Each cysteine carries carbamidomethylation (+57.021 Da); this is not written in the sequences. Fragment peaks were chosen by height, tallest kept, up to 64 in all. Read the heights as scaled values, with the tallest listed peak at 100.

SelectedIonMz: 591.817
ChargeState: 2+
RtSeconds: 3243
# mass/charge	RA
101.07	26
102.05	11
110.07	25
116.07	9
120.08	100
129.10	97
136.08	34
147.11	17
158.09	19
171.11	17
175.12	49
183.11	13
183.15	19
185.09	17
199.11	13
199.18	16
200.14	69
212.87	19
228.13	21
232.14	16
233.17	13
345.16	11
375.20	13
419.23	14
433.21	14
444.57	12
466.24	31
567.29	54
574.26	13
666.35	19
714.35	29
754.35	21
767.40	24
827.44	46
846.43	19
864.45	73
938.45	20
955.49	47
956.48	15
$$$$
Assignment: NIQLFTQYR
How sure: high
Runners-up: none close
PTMs: none
Theoretical neutral mass: 1181.6193 Da
Share of listed intensity explained: 48%
Bonds covered: 6 of 8
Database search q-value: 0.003
Observed mass: 1181.619 Da
Residues the ladder does not order: N1-I2, Q7-Y8
Explained peaks:
y1+: 175.12
y3+: 466.24
y4+: 567.29
y5+: 714.35
y6+: 827.44
y7+: 955.49
b2+: 228.13
y1-NH3+: 158.09
a2+: 200.14
imm Q: 101.07
imm F: 120.08
imm Y: 136.08

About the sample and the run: The digestion used trypsin.